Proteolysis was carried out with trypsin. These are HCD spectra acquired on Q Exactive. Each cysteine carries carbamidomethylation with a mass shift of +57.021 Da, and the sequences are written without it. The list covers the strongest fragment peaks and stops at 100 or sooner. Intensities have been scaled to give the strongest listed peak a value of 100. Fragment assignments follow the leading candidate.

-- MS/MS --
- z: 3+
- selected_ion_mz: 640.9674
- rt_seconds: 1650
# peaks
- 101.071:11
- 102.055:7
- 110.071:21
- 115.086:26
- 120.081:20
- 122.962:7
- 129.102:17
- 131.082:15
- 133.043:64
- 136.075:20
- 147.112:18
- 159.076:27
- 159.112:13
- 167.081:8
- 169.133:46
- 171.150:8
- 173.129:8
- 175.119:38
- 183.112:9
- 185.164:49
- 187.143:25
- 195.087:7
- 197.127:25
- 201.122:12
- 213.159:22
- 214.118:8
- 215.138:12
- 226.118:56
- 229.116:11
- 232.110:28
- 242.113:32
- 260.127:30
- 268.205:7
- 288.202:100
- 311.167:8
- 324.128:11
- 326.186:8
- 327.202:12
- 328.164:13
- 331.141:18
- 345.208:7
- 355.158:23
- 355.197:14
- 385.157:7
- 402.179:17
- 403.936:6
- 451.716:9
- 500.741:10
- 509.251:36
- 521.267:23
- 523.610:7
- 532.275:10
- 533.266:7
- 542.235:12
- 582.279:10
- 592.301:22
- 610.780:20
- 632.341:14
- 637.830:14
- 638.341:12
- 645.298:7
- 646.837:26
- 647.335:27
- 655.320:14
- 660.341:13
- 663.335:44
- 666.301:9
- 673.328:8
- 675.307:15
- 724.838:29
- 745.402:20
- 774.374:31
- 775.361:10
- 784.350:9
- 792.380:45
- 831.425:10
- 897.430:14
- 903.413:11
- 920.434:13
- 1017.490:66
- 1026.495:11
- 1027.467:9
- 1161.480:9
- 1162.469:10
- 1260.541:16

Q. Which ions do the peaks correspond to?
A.
175.119: y1
521.267: y5
592.301: y6
663.335: y7
792.380: y8
920.434: y9
1017.490: y10
509.251: y10++
331.141: b3
402.179: b4
673.328: b7
774.374: y8-H2O
775.361: y8-NH3
903.413: y9-NH3
451.716: y9-H2O++
500.741: y10-NH3++
655.320: b7-H2O
133.043: a1
232.110: a2
355.158: PQE internal
101.071: immonium Q
102.055: immonium E

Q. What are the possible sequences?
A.
  CVAALSAACPQEAASTASR | almost certain